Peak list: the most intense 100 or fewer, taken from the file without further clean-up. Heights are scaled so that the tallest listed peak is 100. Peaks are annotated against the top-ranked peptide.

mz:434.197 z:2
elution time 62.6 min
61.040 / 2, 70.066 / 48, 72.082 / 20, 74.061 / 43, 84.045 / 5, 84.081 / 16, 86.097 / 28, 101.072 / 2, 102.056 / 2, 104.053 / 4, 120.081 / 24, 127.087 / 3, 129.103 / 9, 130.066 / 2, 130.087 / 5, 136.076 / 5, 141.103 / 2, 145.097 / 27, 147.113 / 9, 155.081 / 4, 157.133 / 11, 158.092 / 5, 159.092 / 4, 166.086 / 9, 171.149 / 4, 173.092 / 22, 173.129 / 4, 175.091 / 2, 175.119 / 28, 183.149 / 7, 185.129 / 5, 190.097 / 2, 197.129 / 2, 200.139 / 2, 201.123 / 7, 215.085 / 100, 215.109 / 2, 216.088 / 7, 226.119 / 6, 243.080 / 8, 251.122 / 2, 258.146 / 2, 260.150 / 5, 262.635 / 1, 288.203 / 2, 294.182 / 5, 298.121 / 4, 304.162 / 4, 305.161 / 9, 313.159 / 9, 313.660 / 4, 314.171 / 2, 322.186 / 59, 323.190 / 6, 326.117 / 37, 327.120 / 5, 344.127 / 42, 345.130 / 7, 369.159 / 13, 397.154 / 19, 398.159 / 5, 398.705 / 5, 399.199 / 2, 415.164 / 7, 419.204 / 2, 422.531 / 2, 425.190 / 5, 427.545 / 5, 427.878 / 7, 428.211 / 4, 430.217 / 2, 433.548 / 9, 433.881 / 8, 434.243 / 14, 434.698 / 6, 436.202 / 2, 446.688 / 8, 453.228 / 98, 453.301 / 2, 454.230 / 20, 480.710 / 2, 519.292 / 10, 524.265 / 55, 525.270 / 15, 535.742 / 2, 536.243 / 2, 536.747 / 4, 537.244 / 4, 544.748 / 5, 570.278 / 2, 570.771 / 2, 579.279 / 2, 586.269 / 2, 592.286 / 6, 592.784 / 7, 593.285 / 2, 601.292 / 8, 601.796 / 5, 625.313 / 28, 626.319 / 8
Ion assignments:
215.085  a2
453.228  y3
322.186  y2
524.265  y4
74.061  immonium T
344.127  b3
326.117  b3-18
625.313  y5
175.119  y1
145.097  internal-TA-28
120.081  immonium F
173.092  internal-TA
454.230  y3+i
72.082  immonium V
397.154  b4-18
525.270  y4+i
313.159  y5(2+)
305.161  y2-17
626.319  y5+i
243.080  b2
415.164  b4
201.123  internal-VT
216.088  a2+i
345.130  b3+i
323.190  y2+i
398.159  b4-18+i
425.190  precursor-18(2+)
158.092  y1-17
327.120  b3-18+i
173.129  internal-VT-28
104.053  immonium M
155.081  internal-TA-18
313.660  y5(2+)+i
436.202  y3-17
262.635  y4(2+)
Best candidate: C(+39.99)VTAMFR
P(correct): 0.60
Could also be: none of these - 0.40

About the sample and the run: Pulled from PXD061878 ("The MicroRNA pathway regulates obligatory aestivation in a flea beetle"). The sample under study is from Psylliodes chrysocephalus. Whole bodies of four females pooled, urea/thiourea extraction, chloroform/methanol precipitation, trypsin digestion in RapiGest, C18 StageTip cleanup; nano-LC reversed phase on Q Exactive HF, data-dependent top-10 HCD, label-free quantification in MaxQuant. Conditions of this sample: material: whole body, adult females (pool of 4). Protease used: trypsin. The technique used to fragment the peptides was HCD.